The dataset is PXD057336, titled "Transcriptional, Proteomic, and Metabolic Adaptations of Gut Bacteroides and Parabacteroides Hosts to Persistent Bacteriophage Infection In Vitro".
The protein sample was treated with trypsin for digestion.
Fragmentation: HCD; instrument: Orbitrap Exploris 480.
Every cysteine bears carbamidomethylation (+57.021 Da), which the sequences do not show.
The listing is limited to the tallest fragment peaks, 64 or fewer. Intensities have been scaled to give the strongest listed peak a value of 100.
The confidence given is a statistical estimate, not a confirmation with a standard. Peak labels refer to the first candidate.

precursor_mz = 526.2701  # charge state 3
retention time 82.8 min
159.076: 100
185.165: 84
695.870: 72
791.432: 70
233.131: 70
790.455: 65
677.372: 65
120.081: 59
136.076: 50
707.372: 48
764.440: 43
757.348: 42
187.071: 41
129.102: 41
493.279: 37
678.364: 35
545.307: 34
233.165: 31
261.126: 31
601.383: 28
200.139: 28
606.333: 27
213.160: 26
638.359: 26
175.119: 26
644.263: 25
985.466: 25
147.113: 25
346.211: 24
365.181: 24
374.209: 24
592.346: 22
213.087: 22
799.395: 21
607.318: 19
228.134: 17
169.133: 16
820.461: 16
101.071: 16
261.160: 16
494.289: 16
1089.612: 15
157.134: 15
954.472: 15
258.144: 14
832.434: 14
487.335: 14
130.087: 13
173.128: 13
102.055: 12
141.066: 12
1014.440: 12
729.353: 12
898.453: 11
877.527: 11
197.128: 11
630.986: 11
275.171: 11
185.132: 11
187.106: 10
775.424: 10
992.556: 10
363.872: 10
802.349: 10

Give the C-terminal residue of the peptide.
Lysine [K].

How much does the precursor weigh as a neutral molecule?
1575.788 Da, where the mass equals 3 times (m/z − 1.00728).

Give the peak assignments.
y1 +K 147.113; y2 +Q 275.171; y3 +A 346.211; y4 +F 493.279; y5 +V 592.346; y6 +D 707.372; y7 +L 820.461; y11++ 638.359; y12++ +D 695.870; b2 +DA 187.071; b6 644.263; b7 +I 757.348; b9 +LD 985.466; y1-H2O 129.102; y1-NH3 130.087; y2-NH3 258.144; a2 159.076; a7 729.353; Imm-Q 101.071; Imm-E 102.055; Imm-F 120.081

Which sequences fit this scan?
- DADGREILDVFAQK (very strong, 99%)
Likely also present: VINLDKDSEPDIYNAIKR/4 at m/z 526.53, with y1 175.119; b2 213.160; y4 487.335; y5 601.383; y6 764.440; y7 877.527; y8 992.556; y9 1089.612